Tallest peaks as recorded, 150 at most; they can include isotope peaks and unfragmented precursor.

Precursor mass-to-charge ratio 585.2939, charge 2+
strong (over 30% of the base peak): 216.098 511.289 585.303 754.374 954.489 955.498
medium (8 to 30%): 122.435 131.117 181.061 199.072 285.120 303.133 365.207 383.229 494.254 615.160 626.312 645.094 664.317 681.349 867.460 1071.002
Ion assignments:
- y3 +PTR[Label:13C(6)15N(4)], 383.229
- y4 +Q, 511.289
- y5 +D, 626.312
- y6 +Q, 754.374
- y7 +L, 867.460
- y8 +S, 954.489
- b2 +SQ, 216.098
- b3 +S, 303.133
- y4-17, 494.254
- b2-17, 199.072
- b3-18, 285.120
- y8+i, 955.498
Sequence: SQSLQDQPTR[Label:13C(6)15N(4)] [99%]
Modified residues: a heavy SILAC label on R10 | Mass error: +1.8 ppm | Backbone bonds with an ion: 6 of 9 | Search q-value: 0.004 | Measured neutral mass: 1168.573 Da | Stretches of unproven order: S1-Q2, P8-R10

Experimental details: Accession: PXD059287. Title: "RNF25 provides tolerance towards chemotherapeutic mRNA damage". Derived from Homo sapiens. Experimental condition: strain: HAP1; material: cells; dose: 5 µM; time: 4 hours; extract: diGly (ubiquitin remnant) peptide enrichment. Digestion protease: trypsin. Measured on Q Exactive Plus (HCD).